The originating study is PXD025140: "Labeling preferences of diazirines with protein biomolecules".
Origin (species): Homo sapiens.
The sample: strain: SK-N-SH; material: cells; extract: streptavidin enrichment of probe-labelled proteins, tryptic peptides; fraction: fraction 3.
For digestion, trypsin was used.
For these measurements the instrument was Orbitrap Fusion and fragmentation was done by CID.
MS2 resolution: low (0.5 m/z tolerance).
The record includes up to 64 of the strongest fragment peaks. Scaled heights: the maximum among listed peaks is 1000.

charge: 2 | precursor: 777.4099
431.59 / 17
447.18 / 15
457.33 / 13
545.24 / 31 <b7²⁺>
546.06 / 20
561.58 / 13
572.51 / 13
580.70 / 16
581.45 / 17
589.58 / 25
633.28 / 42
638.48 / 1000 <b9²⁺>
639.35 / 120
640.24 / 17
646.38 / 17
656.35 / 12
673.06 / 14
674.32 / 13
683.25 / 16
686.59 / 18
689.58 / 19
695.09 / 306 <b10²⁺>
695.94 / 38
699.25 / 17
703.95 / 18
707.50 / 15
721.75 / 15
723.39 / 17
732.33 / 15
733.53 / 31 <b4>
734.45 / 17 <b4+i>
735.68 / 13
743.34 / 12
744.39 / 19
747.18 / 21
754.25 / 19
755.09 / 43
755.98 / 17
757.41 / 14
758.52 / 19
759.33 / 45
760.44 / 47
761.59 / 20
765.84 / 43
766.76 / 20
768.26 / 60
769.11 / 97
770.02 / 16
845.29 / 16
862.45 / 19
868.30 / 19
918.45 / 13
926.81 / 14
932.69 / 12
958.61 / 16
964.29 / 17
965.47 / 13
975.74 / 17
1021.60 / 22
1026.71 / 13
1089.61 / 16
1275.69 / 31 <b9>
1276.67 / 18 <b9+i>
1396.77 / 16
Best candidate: [TMT6plex]-ARFEELNADLF
Posterior probability: 99%
Modified residues: a TMT 6/10/11-plex tag on the N-terminus; Elemental formula: C68[13C]4H109N16[15N]O21; Calculated mass: 1552.8088 Da; Mass error: -2.3 ppm; Cleavages seen: 4 of 10; Precursor neutral mass: 1552.805 Da; Specificity: one end was not made by the enzyme; Residues the ladder does not order: A1-E4, E5-N7, A8-D9